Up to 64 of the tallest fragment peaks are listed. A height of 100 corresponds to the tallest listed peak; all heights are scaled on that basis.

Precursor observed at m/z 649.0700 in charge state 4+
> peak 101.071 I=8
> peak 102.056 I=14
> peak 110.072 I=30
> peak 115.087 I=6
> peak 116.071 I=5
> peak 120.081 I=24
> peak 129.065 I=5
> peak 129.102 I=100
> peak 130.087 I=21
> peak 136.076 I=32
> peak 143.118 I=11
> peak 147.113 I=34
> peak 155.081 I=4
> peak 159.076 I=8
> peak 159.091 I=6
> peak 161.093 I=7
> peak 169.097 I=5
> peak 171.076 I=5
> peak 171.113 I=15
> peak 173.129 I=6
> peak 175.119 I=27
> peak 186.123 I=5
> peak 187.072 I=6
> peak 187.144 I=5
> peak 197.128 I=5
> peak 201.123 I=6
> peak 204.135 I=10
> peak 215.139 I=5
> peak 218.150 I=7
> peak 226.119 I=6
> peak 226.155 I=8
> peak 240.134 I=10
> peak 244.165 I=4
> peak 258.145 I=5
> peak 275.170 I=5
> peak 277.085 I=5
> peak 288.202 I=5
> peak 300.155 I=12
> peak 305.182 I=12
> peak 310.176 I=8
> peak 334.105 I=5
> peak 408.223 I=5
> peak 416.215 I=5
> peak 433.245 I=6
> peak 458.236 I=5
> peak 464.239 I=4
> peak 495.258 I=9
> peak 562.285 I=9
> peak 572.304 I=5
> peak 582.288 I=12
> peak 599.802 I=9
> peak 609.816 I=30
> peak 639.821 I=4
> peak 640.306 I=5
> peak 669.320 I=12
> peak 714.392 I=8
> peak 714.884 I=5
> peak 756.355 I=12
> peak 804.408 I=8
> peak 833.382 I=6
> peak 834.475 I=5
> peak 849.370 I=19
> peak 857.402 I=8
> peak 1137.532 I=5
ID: KEEPKLPQQSHSAFGATSSSSGFGK selected as M+1 0.50; else KEEPKLPQQ(deam)SHSAFGATSSSSGFGK 0.20; else KEEPKLPQ(deam)QSHSAFGATSSSSGFGK 0.20
Protein: ATP-dependent RNA helicase DDX42 (DDX42, Q86XP3)
Residues: 26-50
Species: Homo sapiens
Neutral mass: 2592.251 Da (M+1 peak)
Peak assignments for the first candidate: immonium Q at 101.071, immonium E at 102.056, immonium H at 110.072, immonium F at 120.081, y1-H2O at 129.102, y1-NH3 at 130.087, y1 at 147.113, y2-H2O at 186.123, y2 at 204.135, b2-H2O at 240.134, b2 at 258.145, y4 at 408.223, y5 at 495.258, y6 at 582.288, y7 at 669.320, y8 at 756.355, b14^2 at 804.408, y9 at 857.402

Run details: Derived from Homo sapiens. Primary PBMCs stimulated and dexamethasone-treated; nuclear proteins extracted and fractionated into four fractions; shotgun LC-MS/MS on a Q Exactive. Conditions of this sample: material: peripheral blood mononuclear cells; treatment: inflammatory stimulation plus dexamethasone; extract: nuclear proteins; method: Q Exactive LC-MS/MS. Protein cleavage by trypsin. MS2 fragmentation method: HCD.